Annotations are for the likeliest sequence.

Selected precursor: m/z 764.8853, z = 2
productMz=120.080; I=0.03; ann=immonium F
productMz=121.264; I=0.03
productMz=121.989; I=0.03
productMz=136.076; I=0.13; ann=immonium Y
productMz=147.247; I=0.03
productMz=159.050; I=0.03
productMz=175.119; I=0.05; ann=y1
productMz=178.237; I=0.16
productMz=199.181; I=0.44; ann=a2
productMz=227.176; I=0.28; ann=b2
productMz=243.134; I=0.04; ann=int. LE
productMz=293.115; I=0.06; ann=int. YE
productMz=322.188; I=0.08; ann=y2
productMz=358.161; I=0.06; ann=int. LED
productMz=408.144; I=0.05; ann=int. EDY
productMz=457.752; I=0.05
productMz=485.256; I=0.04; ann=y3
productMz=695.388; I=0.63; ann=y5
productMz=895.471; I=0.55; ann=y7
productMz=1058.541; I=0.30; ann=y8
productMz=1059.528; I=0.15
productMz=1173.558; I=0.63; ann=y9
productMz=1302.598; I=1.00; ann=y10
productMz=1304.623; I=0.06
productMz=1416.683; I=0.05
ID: LLEDYEAPLYFR (almost certain, 99%)
Protein: Bifunctional arginine demethylase and lysyl-hydroxylase PSR (LOC113501895, A0A7E5WFT0) | Species: Trichoplusia ni | Residues the ladder does not order: E6-A7, P8-L9

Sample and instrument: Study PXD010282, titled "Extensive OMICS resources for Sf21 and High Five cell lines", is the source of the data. The study's record names Spodoptera frugiperda and Trichoplusia ni. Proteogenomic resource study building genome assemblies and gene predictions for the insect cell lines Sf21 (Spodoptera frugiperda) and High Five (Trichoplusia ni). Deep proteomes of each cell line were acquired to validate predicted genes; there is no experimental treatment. The sample: strain: High Five; material: cells; extract: tryptic peptides, high pH reversed-phase prefractionated; method: MaxQuant Andromeda peak list, HCD FTMS. The proteins were cleaved with trypsin. Where isotope peaks gave a fragment's charge, it was converted to its singly charged m/z.